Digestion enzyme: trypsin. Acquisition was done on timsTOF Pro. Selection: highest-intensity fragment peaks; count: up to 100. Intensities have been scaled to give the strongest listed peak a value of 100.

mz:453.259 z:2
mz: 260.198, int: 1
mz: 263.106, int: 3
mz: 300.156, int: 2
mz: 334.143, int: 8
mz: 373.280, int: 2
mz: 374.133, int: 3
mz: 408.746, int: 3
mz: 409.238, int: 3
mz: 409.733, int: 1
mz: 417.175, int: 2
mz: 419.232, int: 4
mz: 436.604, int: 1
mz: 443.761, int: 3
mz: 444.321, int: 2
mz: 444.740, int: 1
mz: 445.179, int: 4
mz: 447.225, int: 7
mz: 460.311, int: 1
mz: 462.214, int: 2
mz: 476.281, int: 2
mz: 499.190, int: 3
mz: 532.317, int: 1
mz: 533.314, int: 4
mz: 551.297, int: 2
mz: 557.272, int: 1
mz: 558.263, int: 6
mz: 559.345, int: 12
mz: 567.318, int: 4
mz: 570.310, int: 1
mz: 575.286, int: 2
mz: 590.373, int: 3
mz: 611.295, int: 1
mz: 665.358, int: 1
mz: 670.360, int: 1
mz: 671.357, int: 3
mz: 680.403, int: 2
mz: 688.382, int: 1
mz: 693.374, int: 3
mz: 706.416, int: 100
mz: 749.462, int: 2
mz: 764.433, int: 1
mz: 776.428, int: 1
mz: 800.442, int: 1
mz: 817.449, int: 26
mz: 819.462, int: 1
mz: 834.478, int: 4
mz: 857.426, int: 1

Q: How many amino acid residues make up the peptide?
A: A total of 8 residues.

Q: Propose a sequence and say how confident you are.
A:
#1 AQFDALIK (firm, 98%)

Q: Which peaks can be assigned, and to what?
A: 706.42 -> y6 | 817.45 -> y7-NH3 | 559.35 -> y5 | 334.14 -> int. FDA | 447.23 -> int. FDAL | 445.18 -> b4-NH3 | 834.48 -> y7 | 263.11 -> int. FD | 444.32 -> y4 | 300.16 -> int. DAL | 373.28 -> y3 | 444.74 -> precursor-NH3^2+ | 260.20 -> y2

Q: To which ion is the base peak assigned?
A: The ion observed at m/z 706.416 is y6. It represents the last 6 residues (FDALIK), charge 1+.

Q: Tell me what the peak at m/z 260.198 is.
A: The signal at m/z 260.198 is annotated y2: the last 2 residues (IK), charge 1+.

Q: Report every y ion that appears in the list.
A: y2, y3, y4, y5, y6 and y7.